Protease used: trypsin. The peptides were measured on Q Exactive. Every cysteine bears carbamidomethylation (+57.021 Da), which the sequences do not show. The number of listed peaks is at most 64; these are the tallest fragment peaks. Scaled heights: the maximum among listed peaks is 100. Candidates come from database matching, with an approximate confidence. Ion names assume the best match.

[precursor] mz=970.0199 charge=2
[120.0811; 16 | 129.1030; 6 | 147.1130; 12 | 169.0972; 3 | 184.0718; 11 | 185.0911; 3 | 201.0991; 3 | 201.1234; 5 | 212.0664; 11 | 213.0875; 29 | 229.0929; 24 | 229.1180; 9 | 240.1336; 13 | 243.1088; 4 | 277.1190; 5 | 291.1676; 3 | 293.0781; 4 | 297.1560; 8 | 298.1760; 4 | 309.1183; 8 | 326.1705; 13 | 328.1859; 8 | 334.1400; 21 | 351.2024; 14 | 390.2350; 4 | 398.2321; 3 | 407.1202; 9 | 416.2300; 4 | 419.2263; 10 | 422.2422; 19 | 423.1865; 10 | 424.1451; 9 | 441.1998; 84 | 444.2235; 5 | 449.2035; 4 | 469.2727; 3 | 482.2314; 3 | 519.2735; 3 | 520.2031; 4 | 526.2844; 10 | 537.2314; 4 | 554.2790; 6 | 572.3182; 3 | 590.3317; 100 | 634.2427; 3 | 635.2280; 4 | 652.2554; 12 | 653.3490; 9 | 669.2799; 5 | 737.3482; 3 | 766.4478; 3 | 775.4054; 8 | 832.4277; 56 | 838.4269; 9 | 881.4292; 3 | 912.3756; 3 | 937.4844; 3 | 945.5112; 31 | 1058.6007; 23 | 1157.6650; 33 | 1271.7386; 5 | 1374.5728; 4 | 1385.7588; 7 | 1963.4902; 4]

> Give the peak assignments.
147.1130 (y1) | 351.2024 (y3) | 422.2422 (y4) | 590.3317 (y6) | 775.4054 (y8) | 832.4277 (y9) | 945.5112 (y10) | 1058.6007 (y11) | 1157.6650 (y12) | 1385.7588 (y14) | 229.0929 (b2) | 669.2799 (b6) | 881.4292 (b8) | 129.1030 (y1-H2O) | 212.0664 (b2-NH3) | 309.1183 (b3-NH3) | 424.1451 (b4-NH3) | 537.2314 (b5-NH3) | 652.2554 (b6-NH3) | 201.0991 (a2) | 169.0972 (internal PA) | 185.0911 (internal PD-CO) | 201.1234 (internal DL-CO) | 213.0875 (internal PD) | 229.1180 (internal DL) | 240.1336 (internal PAA) | 243.1088 (internal GGQ) | 297.1560 (internal QPA) | 326.1705 (internal PDL) | 328.1859 (internal DIV) | 441.1998 (internal PDLD) | 444.2235 (internal PAAGF) | 554.2790 (internal PDLDI) | 653.3490 (internal PDLDIV) | 120.0811 (F immonium)

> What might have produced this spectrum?
1. NNPDLDIVLIGGQPAAGFK	99%